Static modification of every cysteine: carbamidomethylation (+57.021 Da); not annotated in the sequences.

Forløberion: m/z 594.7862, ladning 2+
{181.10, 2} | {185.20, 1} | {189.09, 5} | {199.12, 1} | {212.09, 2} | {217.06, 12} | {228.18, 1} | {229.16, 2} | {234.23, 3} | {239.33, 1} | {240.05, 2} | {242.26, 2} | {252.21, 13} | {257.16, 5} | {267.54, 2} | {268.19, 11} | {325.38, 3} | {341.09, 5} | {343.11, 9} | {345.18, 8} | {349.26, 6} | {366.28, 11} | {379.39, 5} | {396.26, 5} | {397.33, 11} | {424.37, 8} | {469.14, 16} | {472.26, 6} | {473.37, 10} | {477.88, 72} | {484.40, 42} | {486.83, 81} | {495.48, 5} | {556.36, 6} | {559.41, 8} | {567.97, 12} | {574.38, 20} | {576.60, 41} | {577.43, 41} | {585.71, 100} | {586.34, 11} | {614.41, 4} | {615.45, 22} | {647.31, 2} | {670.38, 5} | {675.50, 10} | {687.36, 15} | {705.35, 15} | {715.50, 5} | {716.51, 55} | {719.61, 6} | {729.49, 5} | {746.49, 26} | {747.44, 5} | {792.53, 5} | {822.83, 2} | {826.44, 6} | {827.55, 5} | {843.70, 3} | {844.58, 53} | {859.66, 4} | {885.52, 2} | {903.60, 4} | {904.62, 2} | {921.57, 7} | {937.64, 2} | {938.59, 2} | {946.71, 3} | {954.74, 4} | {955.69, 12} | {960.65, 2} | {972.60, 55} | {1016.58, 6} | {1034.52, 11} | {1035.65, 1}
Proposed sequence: SEQQTMSELK(+8)
Certainty: firm
Other candidates: none close
Explained intensity: 64%
Organism: Staphylococcus aureus
Neutral mass: 1187.558 Da
Order taken from the database: S1-E2
Peak labels:
585.71 parent-H2O++
486.83 y8++
477.88 y8-H2O++
716.51 y6
972.60 y8
844.58 y7
484.40 y4
615.45 y5
574.38 b5
687.36 b6-H2O
705.35 b6
217.06 b2
1034.52 b9
397.33 y3
268.19 y2
473.37 b4
345.18 b3
921.57 b8
556.36 b5-H2O
826.44 y7-H2O
1016.58 b9-H2O
379.39 y3-H2O
792.53 b7
1035.65 b9 isotope

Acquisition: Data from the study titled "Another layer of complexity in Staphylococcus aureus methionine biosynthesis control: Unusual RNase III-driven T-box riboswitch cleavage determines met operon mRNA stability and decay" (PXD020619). Taxon: Staphylococcus aureus subsp. aureus str. Newman. Conditions of this sample: strain: Newman; material: cells; medium: chemically defined medium without methionine; treatment: methionine addition after methionine deprivation; dose: 10 mM methionine. The protease here was trypsin. Fragment m/z values are accurate only to about 0.5.